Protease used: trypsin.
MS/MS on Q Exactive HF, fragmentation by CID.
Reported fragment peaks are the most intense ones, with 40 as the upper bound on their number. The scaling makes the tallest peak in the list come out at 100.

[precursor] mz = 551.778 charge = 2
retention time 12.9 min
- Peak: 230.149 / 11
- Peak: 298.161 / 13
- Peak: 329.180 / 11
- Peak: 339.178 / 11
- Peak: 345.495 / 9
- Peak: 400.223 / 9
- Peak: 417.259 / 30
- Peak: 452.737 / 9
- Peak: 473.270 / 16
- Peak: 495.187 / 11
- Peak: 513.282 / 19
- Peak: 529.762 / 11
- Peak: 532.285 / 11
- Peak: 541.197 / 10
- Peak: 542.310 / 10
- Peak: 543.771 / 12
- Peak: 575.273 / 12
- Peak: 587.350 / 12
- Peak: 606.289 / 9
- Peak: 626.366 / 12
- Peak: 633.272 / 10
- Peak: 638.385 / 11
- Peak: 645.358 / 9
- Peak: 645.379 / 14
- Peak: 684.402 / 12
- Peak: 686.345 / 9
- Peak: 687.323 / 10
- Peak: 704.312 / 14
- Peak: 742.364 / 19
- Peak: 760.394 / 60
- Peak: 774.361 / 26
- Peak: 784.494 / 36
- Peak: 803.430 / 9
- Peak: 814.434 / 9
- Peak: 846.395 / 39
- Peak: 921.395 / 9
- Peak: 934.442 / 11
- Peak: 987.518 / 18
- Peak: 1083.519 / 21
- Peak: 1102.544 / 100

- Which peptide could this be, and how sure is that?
  DGGLDLDKNR (confident, 99%)

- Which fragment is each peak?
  [(1102.54, "precursor"), (760.39, "y6"), (417.26, "y3"), (987.52, "y9"), (532.29, "y4"), (645.36, "y5"), (400.22, "y3-NH3")]